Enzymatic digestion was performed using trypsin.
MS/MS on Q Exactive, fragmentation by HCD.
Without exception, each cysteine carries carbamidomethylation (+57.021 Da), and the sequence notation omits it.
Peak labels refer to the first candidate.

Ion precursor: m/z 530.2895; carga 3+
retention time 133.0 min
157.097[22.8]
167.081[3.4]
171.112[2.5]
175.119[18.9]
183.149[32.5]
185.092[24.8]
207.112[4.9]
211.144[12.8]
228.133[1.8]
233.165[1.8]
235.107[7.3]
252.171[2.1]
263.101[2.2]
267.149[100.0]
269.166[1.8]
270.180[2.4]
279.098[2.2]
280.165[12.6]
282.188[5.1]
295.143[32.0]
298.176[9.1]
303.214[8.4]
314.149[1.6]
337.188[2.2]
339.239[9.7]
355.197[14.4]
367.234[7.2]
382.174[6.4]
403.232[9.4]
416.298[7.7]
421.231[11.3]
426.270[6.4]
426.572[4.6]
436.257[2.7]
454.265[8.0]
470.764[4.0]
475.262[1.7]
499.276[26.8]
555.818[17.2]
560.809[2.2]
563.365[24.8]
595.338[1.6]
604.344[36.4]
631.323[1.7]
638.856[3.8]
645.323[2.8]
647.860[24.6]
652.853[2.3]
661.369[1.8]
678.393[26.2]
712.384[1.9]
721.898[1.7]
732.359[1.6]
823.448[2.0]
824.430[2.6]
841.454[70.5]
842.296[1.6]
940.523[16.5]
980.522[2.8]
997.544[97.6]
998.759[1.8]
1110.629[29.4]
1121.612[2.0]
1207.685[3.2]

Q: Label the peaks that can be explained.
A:
- y1 +R, 175.119
- y2 +K, 303.214
- y3 +I, 416.298
- y4 +F, 563.365
- y4++, 282.188
- y5 +D, 678.393
- y6 +Y, 841.454
- y6++, 421.231
- y7 +V, 940.523
- y7++, 470.764
- y8 +G, 997.544
- y8++, 499.276
- y9 +L, 1110.629
- y9++, 555.818
- y10 +P, 1207.685
- y10++, 604.344
- y10+++, 403.232
- y11++ +S, 647.860
- b2 +FF, 295.143
- b3 +S, 382.174
- y5-NH3, 661.369
- y6-H2O, 823.448
- y6-NH3, 824.430
- y8-NH3, 980.522
- y10-H2O++, 595.338
- y11-H2O++, 638.856
- y12-H2O++, 712.384
- b6-H2O, 631.323
- a2, 267.149
- internal GV, 157.097
- internal SP-H2O, 167.081
- internal LG, 171.112
- internal PL-CO, 183.149
- internal SP, 185.092
- internal FS-CO, 207.112
- internal PL, 211.144
- internal FS, 235.107
- internal DF, 263.101
- internal LGV, 270.180
- internal YD, 279.098
- internal SPL-H2O, 280.165
- internal SPL, 298.176
- internal SPLG, 355.197
- internal PLGV, 367.234
- internal PLGVYD, 645.323

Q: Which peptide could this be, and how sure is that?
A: FFSPLGVYDFIKR
Probability correct: 99%